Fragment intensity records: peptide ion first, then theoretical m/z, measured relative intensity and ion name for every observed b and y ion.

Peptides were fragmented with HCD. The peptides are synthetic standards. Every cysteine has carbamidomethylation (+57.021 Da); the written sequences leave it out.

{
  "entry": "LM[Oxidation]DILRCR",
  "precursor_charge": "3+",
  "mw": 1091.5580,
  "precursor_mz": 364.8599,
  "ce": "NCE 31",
  "productMz": [359.2130,416.7265,490.2442,175.1190,302.6710,335.1496,376.1537,491.2507],
  "ab": [100,47,23,14,11,11,4,4],
  "ion": ["y5++","y6++","y7++","y1","y4++","y2","b3","y3"]
}

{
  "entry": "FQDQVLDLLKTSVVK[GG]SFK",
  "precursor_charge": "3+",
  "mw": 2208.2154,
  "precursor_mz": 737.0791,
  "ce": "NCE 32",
  "productMz": [967.5515,1009.5677,276.1343,796.4745,1137.6626,908.5200,846.0087,623.3511,910.0380,381.2133,682.4190,1250.7467,722.4196,569.3350,739.9325,391.1612,821.4880,1031.5808,1032.0623,294.1812,958.5280,147.1128,1478.8577,1363.8308,519.2198,618.2882,1591.9418],
  "ab": [100,40,37,34,24,22,20,16,14,13,13,13,12,11,11,10,10,10,10,9,8,7,7,5,4,4,3],
  "ion": ["y16++","y8","b2","y13++","y9","y7","y14++","y4","y15++","y3","y11++","y10","y5","y9++","y12++","b3","y6","y17++","b17++","y2","b16++","y1","y12","y11","b4","b5","y13"]
}

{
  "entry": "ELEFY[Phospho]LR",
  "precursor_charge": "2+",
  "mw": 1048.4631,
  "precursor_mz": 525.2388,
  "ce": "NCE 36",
  "productMz": [678.3011,531.2327,175.1190,288.2030,807.3437,243.1339,339.6542,920.4277],
  "ab": [100,80,35,35,20,12,11,4],
  "ion": ["y4","y3","y1","y2","y5","b2","y4++","y6"]
}

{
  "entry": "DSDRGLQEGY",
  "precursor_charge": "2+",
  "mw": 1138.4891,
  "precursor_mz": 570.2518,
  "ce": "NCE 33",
  "productMz": [182.0812,772.3584,901.4010,239.1026,958.4225,644.2998,474.1943,386.6828,531.2158,203.0663,937.4374,368.1452,451.2041,322.6536,822.4105],
  "ab": [100,79,64,60,56,49,8,7,7,5,5,4,4,3,2],
  "ion": ["y1","b7","b8","y2","b9","b6","b4","b7++","b5","b2","y8","y3","b8++","b6++","y7"]
}

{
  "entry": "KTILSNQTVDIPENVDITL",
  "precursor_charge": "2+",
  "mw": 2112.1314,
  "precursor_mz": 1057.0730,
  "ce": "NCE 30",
  "productMz": [1213.6787,900.4673,1100.5946,233.1496,985.5677,826.9464,884.4598,456.3181,785.4516,886.4993,550.8010,991.5257,1013.5513,343.2340,543.3501,1439.7740,346.2336,657.3930,777.4121,941.0018,132.1019,230.1499,461.2606,607.3430,655.8694],
  "ab": [100,38,36,23,21,13,10,8,8,8,5,5,5,4,4,4,3,3,3,3,2,2,2,2,2],
  "ion": ["b11","y8","b10","y2","b9","b15++","b16++","b4","b7","b8","b10++","b18++","y9","b3","b5","b13","y3","b6","b14++","b17++","y1","b2","y4","b11++","b12++"]
}

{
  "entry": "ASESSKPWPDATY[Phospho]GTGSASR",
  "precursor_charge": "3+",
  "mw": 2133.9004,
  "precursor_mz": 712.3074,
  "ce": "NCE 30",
  "productMz": [635.3107,878.3404,631.7561,924.4016,477.2416,979.3881,873.4101,1262.5049,525.7162,773.3221,490.1977,1050.4252,159.0764,1085.4899,578.2892,1165.4521,175.1190,880.8856,1156.5270,837.3696,1032.4390,590.2780,262.1510],
  "ab": [100,64,53,53,39,35,31,31,27,26,25,25,22,21,13,13,12,11,11,10,10,9,7],
  "ion": ["y7","y8","y12++","y17++","y5","y9","b8","y12","y10++","y14++","y9++","y10","b2","b10","y6","y11","y1","y16++","b11","y15++","y19++","b6","y2"]
}

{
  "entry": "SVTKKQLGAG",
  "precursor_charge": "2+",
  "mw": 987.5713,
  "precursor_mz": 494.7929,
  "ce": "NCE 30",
  "productMz": [401.7427,802.4781,445.2405,187.1077,573.3355,147.0764,701.4304,204.0979,288.1554,785.4880,451.2769,317.1819,351.2189,393.2476,672.4039,842.5094],
  "ab": [100,86,82,59,29,15,14,12,12,12,11,7,7,7,7,6],
  "ion": ["y8++","y8","y5","b2","y6","y2","y7","y3","b3","b7","y9++","y4","y7++","b7++","b6","b8"]
}

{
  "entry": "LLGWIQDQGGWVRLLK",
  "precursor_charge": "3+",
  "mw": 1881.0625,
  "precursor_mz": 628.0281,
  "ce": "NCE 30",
  "productMz": [828.4545,706.9041,650.3621,227.1754,884.9965,799.9437,928.5727,1056.6312,1171.6582,147.1128,284.1969,528.8193,1299.7168,586.3328,470.2762,260.1969,373.2809,628.4504,755.4017,871.5512,1509.7961,814.5298],
  "ab": [100,35,18,17,16,9,7,6,6,5,5,5,5,4,3,2,2,2,2,2,2,1],
  "ion": ["y14++","y12++","y11++","b2","y15++","y13++","y8","y9","y10","y1","b3","y9++","y11","y10++","b4","y2","y3","y5","b13++","y7","b13","y6"]
}

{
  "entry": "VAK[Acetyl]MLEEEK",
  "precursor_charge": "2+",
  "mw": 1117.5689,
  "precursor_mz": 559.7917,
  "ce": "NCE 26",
  "productMz": [778.3651,474.7390,948.4706,341.2183,510.2575,1019.5078,647.3246,171.1128,534.2406,276.1554,405.1980,147.1128,472.2588,585.3429,714.3855,972.4706,843.4280],
  "ab": [100,82,80,56,50,43,41,32,18,11,10,9,8,4,3,3,1],
  "ion": ["y6","y7++","y7","b3","y8++","y8","y5","b2","y4","y2","y3","y1","b4","b5","b6","b8","b7"]
}

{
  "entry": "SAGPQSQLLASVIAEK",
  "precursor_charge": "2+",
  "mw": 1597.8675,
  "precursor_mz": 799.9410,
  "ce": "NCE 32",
  "productMz": [1158.6729,830.4982,943.5823,717.4141,692.3958,347.1925,460.2766,646.3770,1071.6409,441.2092,147.1128,276.1554,720.9065,313.1506,559.3450,1286.7314,216.0979,769.3839,159.0764,656.2998,882.4680,528.2413,1383.7842,953.5051,1252.6896,1440.8057,1040.5371],
  "ab": [100,97,91,89,82,81,57,55,50,27,24,24,24,21,20,17,14,10,9,9,8,7,4,3,3,3,2],
  "ion": ["y11","y8","y9","y7","y13++","y3","y4","y6","y10","b5","y1","y2","y14++","b4","y5","y12","b3","b8","b2","b7","b9","b6","y13","b10","b13","y14","b11"]
}

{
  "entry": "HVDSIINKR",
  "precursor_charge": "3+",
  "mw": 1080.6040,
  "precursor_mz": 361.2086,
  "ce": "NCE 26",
  "productMz": [417.2568,530.3409,439.1936,175.1190,552.2776,303.2139,265.6741,237.1346,472.7798,209.1321,352.1616,365.7321,423.2456,665.3617,390.2060,643.4250,730.4570],
  "ab": [100,73,52,44,38,18,16,11,11,10,10,9,9,8,7,4,3],
  "ion": ["y3","y4","b4","y1","b5","y2","y4++","b2","y8++","y3++","b3","y6++","y7++","b6","b7++","y5","y6"]
}